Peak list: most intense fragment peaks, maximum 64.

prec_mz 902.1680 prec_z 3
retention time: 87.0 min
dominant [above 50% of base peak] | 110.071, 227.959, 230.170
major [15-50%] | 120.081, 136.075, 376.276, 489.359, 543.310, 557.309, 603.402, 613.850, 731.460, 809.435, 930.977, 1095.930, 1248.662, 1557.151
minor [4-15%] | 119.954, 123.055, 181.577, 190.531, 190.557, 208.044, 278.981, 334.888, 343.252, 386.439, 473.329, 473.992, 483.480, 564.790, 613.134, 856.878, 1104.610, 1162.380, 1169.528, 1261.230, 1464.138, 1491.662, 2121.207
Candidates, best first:
#1 (tmt)-INREEIELLYDNEIQNLK(tmt), almost certain
Mods: a TMT 6/10/11-plex tag on the N-terminus and a TMT 6/10/11-plex tag on K18; Molecular formula: C114[13C]8H200N28[15N]2O38; Monoisotopic mass: 2703.4849 Da; Intensity explained: 40%; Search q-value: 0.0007; From protein: Lamin-C (LamC, Q03427); Taxon: Drosophila melanogaster; Precursor neutral mass: 2703.482 Da
Fragment ions:
* 136.075 = immonium Y
* 230.170 = tag ion
* 343.252 = b1
* 376.276 = y1
* 489.359 = y2
* 557.309 = b7++
* 603.402 = y3
* 613.850 = b8++
* 731.460 = y4
* 809.435 = b11++
* 930.977 = b13++

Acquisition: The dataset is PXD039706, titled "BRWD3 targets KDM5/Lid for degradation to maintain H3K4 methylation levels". The biological material was derived from Drosophila melanogaster. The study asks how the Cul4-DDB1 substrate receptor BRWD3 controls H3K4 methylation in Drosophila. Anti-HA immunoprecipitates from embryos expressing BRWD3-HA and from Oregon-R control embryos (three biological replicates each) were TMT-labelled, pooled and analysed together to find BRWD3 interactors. Experimental condition: material: embryos; time: 18-24 h after egg laying; extract: anti-HA immunoprecipitation; mixed conditions: BRWD3-HA IP and Oregon-R control IP, 3 replicates each. Proteins were subjected to digestion with trypsin. Fragment spectra were generated by HCD and measured on Orbitrap Fusion.